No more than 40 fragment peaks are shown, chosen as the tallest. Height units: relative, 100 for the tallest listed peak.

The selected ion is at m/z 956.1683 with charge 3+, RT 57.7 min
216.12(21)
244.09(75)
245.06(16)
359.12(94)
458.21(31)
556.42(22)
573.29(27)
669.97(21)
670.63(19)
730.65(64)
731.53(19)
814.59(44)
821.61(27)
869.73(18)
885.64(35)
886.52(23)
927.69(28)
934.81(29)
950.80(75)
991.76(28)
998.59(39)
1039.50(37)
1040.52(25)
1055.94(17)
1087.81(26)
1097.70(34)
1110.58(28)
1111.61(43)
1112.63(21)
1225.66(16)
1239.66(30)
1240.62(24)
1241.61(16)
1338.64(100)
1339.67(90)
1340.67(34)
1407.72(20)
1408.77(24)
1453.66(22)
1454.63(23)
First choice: SPNREWEVLQPAPHQVITNLPEGVR (prob. 90%)
Modified residues: none | Precursor error: -1.9 ppm | Share of listed intensity explained: 37% | Bonds covered: 8 of 24 | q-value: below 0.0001 | Protein match: Nuclear receptor corepressor 1 (Ncor1, Q60974) | Taxon: Mus musculus | Order not shown by the fragments: S1-L9, P11-A12, P13-H14, T18-N19, L20-R25
Matched peaks:
m/z 670.63: y(6)
m/z 998.59: y(9) +ITN
m/z 1097.70: y(10) +V
m/z 1225.66: y(11) +Q
m/z 730.65: y(13) 2+ +PH
m/z 814.59: y(15) 2+ +PA
m/z 1111.61: b(9)
m/z 1239.66: b(10) +Q
m/z 1407.72: b(12) +PA
m/z 821.61: b(14) 2+ +PH
m/z 991.76: b(17) 2+ +QVI
m/z 869.73: y(16)-H2O 2+
m/z 556.42: b(9) 2+ or a(5)
m/z 885.64: b(15) 2+ or y(8)
m/z 934.81: b(16) 2+ or y(17) 2+
m/z 1112.63: b(9) 13C
m/z 1240.62: b(10) 13C

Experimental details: Sample: Mus musculus. The sample: strain: TX1072 female embryonic stem cell line or derived clone; material: embryonic stem cell nuclear extract; extract: anti-FLAG immunoprecipitation, on-bead digest. Cleavage enzyme: trypsin. Which instrument and fragmentation? Orbitrap Fusion and HCD. Expect fragment mass errors of up to 0.5 m/z.